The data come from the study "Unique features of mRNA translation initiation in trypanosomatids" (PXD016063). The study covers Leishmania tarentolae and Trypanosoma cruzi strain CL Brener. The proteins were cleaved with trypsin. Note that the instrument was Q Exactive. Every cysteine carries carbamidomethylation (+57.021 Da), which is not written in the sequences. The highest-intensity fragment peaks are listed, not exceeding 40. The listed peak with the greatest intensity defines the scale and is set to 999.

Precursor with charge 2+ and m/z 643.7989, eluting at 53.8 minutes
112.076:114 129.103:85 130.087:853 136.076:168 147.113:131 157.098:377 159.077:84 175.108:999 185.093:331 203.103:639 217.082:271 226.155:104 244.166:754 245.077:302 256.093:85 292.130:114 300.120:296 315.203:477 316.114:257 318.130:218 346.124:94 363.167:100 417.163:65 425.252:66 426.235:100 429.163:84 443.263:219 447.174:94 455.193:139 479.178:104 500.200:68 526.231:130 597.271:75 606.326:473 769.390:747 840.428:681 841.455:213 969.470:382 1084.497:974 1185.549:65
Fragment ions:
147.11: y1
244.17: y2
315.20: y3
443.26: y4
606.33: y5
769.39: y6
840.43: y7
969.47: y8
1084.50: y9
1185.55: y10
203.10: b2
318.13: b3
447.17: b4
129.10: y1-H2O
130.09: y1-NH3
226.16: y2-H2O
425.25: y4-H2O
426.24: y4-NH3
185.09: b2-H2O
300.12: b3-H2O
429.16: b4-H2O
500.20: b5-H2O
175.11: a2
217.08: int(TD)
245.08: int(DE)
292.13: int(YQ)
316.11: int(DEA)
346.12: int(TDE)
363.17: int(YQA)
417.16: int(TDEA)
455.19: int(YYQ)
479.18: int(DEAY)
526.23: int(AYYQ)
136.08: immonium Y
Top hit: TTDEAYYQAPK (almost certain)
Calculated monoisotopic mass: 1285.5826 Da | Matched intensity: 92% | Cleavages seen: 10 of 10 | Stretches of unproven order: none